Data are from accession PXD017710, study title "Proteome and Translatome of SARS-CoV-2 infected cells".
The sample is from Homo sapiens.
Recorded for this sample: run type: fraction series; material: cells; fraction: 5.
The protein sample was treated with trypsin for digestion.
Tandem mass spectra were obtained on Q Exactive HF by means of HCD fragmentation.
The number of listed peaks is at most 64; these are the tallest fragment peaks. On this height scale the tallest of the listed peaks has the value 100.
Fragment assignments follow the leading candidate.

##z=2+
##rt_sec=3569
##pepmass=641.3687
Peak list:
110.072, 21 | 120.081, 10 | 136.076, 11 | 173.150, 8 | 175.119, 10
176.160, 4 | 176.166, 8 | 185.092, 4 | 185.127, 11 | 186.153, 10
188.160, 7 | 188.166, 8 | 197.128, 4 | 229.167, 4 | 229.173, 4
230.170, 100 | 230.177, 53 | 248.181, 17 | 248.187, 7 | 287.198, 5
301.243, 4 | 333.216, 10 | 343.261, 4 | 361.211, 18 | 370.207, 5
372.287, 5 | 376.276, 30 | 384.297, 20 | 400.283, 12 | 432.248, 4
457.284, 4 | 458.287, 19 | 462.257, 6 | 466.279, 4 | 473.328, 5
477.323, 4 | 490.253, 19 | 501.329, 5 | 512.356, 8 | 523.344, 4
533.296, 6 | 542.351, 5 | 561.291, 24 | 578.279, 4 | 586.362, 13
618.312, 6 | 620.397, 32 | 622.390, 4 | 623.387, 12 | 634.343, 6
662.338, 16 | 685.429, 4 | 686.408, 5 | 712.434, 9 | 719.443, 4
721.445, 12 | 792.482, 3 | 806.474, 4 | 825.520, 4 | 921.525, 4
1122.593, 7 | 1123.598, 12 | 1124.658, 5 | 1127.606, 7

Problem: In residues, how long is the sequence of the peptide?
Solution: 7 residues in total.

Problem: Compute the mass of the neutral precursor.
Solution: The calculation (m/z − 1.00728) × 2 returns 1280.723 Da.

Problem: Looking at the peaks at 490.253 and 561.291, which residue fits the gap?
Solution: Gap of 71.038 observed, consistent with residue mass 71.037 for alanine (A).

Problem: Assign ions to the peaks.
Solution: 376.276: y1, 523.344: y2, 620.397: y3, 721.445: y4, 792.482: y5, 921.525: y6, 361.211: b1, 490.253: b2, 561.291: b3, 662.338: b4, 333.216: a1, 462.257: a2, 533.296: a3, 634.343: a4, 120.081: imm(F), 230.170: tag ion

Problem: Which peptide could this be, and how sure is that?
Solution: (tmt)-MEATPFK(tmt) (prob. 0.99)

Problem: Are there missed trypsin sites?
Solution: There are none.